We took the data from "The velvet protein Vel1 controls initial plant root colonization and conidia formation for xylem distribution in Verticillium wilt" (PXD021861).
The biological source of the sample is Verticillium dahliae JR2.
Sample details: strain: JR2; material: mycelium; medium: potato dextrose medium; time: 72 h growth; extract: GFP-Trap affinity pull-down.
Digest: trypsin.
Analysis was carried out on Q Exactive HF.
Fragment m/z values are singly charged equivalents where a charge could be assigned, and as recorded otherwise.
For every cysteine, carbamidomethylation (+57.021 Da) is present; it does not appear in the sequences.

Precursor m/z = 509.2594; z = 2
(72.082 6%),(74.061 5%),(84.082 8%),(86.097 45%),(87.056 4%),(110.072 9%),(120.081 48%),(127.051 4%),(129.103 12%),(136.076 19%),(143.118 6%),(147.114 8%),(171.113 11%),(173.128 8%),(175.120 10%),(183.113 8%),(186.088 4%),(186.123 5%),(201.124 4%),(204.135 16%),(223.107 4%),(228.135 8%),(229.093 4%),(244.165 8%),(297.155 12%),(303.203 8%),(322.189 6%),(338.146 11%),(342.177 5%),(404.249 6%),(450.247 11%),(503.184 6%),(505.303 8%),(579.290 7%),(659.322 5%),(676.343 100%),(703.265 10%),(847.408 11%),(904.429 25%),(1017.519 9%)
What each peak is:
y1 175.120
y2 322.189
y3 450.247
y4 579.290
y5 676.343
y7 847.408
y8 904.429
b2 171.113
b3 228.135
b4 342.177
y5-NH3 659.322
a2 143.118
prec 1017.519
internal GGN 229.093
imm(L/I) 86.097
imm(N) 87.056
imm(F) 120.081
ID: LGGNPEQFR
Assignment confidence: 99%
Molecular formula: C44H68N14O14
Monoisotopic mass: 1016.5039 Da
Error: +0.3 ppm
Bonds covered: 8 of 8
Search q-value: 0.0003
Protein match: NADH-ubiquinone oxidoreductase 29.9 kDa subunit (BJF96_g116, A0A2J8DSF0)
Protein's organism: Verticillium dahliae
Measured neutral mass: 1016.504 Da